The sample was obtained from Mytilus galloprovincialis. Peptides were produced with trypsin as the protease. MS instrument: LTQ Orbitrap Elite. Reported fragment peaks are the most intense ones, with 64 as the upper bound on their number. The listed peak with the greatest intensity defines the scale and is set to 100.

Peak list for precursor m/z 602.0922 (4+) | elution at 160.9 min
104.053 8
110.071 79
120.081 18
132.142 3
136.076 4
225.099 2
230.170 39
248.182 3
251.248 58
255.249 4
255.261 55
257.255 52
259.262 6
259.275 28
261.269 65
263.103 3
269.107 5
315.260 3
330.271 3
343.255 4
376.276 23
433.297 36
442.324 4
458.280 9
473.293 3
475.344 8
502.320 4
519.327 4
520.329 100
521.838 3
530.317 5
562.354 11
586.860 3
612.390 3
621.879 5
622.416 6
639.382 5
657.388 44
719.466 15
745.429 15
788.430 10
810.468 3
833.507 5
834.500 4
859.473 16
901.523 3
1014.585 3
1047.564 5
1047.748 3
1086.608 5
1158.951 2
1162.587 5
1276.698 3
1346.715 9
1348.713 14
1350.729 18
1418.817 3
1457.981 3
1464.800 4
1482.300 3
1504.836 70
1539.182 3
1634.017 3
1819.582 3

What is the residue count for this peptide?
It has 15 residues.

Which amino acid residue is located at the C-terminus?
K = lysine.

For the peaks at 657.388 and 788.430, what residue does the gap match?
The gap is 131.042, which matches methionine (M), residue mass 131.040.

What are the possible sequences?
* [TMT6plex]-LDK[TMT6plex]INEAFDLMHSGK[TMT6plex], very strong

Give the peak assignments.
104.053: Imm-M
110.071: Imm-H
120.081: Imm-F
225.099: int HS
230.170: cleaved tag
263.103: int FD
269.107: int MH
315.260: a1
343.255: b1
376.276: y1
433.297: y2
458.280: b2
473.293: int DK[TMT6plex]
502.320: y3-H2O
520.329: y3
521.838: b5++
621.879: b7++
639.382: y4-H2O
657.388: y4
788.430: y5
1504.836: b9

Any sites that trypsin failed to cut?
The enzyme failed to cut after K3, giving a count of 1.